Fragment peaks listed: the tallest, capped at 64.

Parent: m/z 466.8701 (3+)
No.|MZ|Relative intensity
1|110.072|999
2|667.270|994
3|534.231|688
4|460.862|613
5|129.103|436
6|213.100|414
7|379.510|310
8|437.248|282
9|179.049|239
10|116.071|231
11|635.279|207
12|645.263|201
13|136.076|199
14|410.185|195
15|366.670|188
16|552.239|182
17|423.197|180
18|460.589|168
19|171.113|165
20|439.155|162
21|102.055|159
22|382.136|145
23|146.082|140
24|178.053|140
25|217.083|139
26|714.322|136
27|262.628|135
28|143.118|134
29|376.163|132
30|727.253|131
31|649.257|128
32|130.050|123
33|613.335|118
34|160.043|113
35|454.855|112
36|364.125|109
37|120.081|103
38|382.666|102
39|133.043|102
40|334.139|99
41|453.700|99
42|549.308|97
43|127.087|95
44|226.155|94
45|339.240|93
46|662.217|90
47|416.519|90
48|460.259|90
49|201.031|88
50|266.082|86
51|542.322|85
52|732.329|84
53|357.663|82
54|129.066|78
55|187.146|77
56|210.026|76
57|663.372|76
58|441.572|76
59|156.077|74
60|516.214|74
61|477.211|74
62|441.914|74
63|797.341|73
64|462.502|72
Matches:
- DEHGIDPTGTYHG - 0.99
PTMs: none
Error: +2.6 ppm
Share of listed intensity explained: 56%
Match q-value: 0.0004
Precursor neutral mass: 1397.588 Da
Assignments: 102.055 = imm. E; 110.072 = imm. H; 136.076 = imm. Y; 143.118 = internal GI-28; 171.113 = internal GI; 213.100 = y2; 217.083 = a2; 334.139 = b6^2; 357.663 = y7-18^2; 364.125 = b3-18; 366.670 = y7^2; 376.163 = y3; 382.136 = b3; 382.666 = b7^2; 423.197 = internal HGID; 439.155 = b4; 460.862 = precursor-18^3; 477.211 = y4; 534.231 = y5; 552.239 = b5; 635.279 = y6; 649.257 = b6-18; 667.270 = b6; 714.322 = y7-18; 732.329 = y7

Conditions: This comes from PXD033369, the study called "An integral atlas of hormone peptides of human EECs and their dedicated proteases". Sample origin: Homo sapiens. Human ileum-derived organoids with doxycycline-inducible NEUROG3 were differentiated into enteroendocrine cells to study prohormone processing. CRISPR-Cas9 knockouts of hormone-processing proteases (PCSK1, PCSK2, PCSK1/PCSK2, CPE, CPB1 and others) were compared with parental and wild-type sibling clones by peptidomics of intracellular lysates and stimulated secretomes, in technical triplicates. Experimental condition: genotype: wild type. Which protease was used? None; the peptides were measured undigested. MS/MS acquired on Orbitrap Exploris 480.